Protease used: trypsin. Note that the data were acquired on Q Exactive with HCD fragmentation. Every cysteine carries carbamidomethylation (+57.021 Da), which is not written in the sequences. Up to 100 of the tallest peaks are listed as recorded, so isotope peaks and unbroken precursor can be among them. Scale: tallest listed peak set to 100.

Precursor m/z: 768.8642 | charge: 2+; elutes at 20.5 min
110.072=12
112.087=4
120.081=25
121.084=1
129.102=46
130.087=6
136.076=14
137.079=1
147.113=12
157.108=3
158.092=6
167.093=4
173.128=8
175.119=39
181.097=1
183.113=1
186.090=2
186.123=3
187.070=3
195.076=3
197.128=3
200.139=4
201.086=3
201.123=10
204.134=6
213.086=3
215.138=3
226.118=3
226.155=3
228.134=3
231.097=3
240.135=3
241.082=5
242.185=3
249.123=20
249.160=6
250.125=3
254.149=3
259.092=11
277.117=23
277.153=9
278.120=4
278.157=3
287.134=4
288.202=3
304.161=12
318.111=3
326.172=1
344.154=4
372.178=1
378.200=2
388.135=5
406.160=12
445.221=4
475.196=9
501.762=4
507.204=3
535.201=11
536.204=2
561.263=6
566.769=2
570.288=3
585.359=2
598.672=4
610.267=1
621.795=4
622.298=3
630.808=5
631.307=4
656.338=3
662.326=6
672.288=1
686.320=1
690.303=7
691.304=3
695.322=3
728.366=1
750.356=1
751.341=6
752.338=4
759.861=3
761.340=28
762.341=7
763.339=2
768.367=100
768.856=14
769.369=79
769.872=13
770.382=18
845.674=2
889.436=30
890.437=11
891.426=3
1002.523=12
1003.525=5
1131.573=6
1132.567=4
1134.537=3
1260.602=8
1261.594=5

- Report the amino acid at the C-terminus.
  R = arginine.

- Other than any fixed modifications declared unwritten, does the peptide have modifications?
  No.

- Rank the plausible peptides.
  FEEEIKAEQEER
Estimated confidence: 0.99
Next best: n/a

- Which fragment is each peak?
  m/z 175.119: y1
m/z 304.161: y2
m/z 561.263: y4
m/z 690.303: y5
m/z 761.340: y6
m/z 889.436: y7
m/z 445.221: y7++
m/z 1002.523: y8
m/z 501.762: y8++
m/z 1131.573: y9
m/z 1260.602: y10
m/z 630.808: y10++
m/z 695.322: y11++
m/z 277.117: b2
m/z 406.160: b3
m/z 535.201: b4
m/z 157.108: y1-H2O
m/z 158.092: y1-NH3
m/z 287.134: y2-NH3
m/z 672.288: y5-H2O
m/z 621.795: y10-H2O++
m/z 686.320: y11-H2O++
m/z 249.123: a2
m/z 507.204: a4
m/z 759.861: precursor-H2O++
m/z 768.856: precursor++
m/z 200.139: KA internal
m/z 201.086: AE internal
m/z 231.097: EE-CO internal
m/z 241.082: EE-H2O internal
m/z 242.185: IK internal
m/z 259.092: EE internal
m/z 372.178: EEI internal
m/z 388.135: EEE internal
m/z 112.087: imm(R-NH3)
m/z 120.081: imm(F)
m/z 121.084: imm(F) iso1
m/z 250.125: a2 iso1
m/z 278.120: b2 iso1
m/z 536.204: b4 iso1
m/z 622.298: y10-H2O++ iso1
m/z 631.307: y10++ iso1
m/z 691.304: y5 iso1
m/z 762.341: y6 iso1
m/z 763.339: y6 iso2
m/z 890.437: y7 iso1
m/z 1003.525: y8 iso1
m/z 1132.567: y9 iso1